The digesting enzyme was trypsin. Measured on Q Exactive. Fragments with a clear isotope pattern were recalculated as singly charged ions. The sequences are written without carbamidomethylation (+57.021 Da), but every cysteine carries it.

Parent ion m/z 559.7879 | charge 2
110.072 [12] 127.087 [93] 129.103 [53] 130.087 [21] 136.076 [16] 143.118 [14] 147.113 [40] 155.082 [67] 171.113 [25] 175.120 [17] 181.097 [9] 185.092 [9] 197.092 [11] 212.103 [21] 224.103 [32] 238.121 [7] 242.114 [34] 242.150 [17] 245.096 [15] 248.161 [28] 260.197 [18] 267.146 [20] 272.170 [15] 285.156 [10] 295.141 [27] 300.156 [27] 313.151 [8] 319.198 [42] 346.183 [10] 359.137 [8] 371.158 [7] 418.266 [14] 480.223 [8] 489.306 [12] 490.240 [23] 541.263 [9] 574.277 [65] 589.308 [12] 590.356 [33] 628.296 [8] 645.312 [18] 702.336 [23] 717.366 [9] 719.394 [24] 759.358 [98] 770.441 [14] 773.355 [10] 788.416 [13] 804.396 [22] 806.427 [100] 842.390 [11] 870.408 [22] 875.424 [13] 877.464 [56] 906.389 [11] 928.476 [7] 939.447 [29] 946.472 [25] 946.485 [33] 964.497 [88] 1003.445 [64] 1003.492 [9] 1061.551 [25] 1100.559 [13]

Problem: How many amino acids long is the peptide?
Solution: A total of 12 residues.

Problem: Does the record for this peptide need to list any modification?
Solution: Modifications to report: none.

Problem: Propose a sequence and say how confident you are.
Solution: GPSASETAVATK
Posterior probability: 99%

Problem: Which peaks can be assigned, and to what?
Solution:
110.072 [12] [?] 127.087 [93] [a2] 129.103 [53] [y1-H2O] 130.087 [21] [y1-NH3] 136.076 [16] [?] 143.118 [14] [int. AV-CO] 147.113 [40] [y1] 155.082 [67] [b2] 171.113 [25] [int. AV] 175.120 [17] [?] 181.097 [9] [?] 185.092 [9] [int. PS] 197.092 [11] [?] 212.103 [21] [?] 224.103 [32] [b3-H2O] 238.121 [7] [?] 242.114 [34] [b3] 242.150 [17] [int. AVA] 245.096 [15] [?] 248.161 [28] [y2] 260.197 [18] [?] 267.146 [20] [?] 272.170 [15] [?] 285.156 [10] [a4] 295.141 [27] [b4-H2O] 300.156 [27] [?] 313.151 [8] [b4] 319.198 [42] [y3] 346.183 [10] [?] 359.137 [8] [?] 371.158 [7] [?] 418.266 [14] [y4] 480.223 [8] [?] 489.306 [12] [y5] 490.240 [23] [?] 541.263 [9] [?] 574.277 [65] [?] 589.308 [12] [?] 590.356 [33] [y6] 628.296 [8] [?] 645.312 [18] [?] 702.336 [23] [?] 717.366 [9] [?] 719.394 [24] [y7] 759.358 [98] [?] 770.441 [14] [?] 773.355 [10] [?] 788.416 [13] [y8-H2O] 804.396 [22] [?] 806.427 [100] [y8] 842.390 [11] [?] 870.408 [22] [?] 875.424 [13] [?] 877.464 [56] [y9] 906.389 [11] [?] 928.476 [7] [?] 939.447 [29] [?] 946.472 [25] [?] 946.485 [33] [y10-H2O] 964.497 [88] [y10] 1003.445 [64] [?] 1003.492 [9] [?] 1061.551 [25] [y11] 1100.559 [13] [?]

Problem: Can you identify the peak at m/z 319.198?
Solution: The signal at m/z 319.198 is annotated y3: the last 3 residues (ATK), charge 1+.